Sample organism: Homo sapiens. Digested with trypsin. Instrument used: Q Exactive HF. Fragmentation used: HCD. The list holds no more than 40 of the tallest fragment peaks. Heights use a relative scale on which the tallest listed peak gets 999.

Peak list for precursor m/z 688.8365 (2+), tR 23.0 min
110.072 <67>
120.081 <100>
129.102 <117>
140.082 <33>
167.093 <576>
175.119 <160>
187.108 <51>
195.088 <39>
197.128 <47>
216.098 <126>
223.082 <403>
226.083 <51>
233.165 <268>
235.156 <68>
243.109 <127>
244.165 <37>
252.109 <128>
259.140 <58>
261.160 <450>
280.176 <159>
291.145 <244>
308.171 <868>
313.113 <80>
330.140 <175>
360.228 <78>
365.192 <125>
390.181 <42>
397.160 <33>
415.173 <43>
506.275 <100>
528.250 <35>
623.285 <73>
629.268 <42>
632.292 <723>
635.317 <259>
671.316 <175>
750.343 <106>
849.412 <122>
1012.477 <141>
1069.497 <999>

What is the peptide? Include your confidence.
{"IH[+57.0215]GYVDEVMTR": "highly likely"}

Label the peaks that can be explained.
y9 (1069.497) | b2 (308.171) | y10++ (632.292) | y5 (635.317) | y1 (175.119) | a2 (280.176) | y8 (1012.477) | int. H[+57.0215]G (252.109) | b3 (365.192) | y7 (849.412) | y6 (750.343) | y4 (506.275) | y10-H2O++ (623.285) | immonium H (110.072) | y2-NH3 (259.140) | int. H[+57.0215]GY (415.173) | y3-NH3 (390.181) | b4 (528.250)

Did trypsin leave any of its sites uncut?
None present.

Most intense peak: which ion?
The signal at m/z 1069.497 is annotated y9: the last 9 residues (GYVDEVMTR), charge 1+.

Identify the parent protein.
NAD-dependent protein deacylase sirtuin-6 (SIRT6, Q8N6T7), residues 254 to 264.

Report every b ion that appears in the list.
b2, b3 and b4.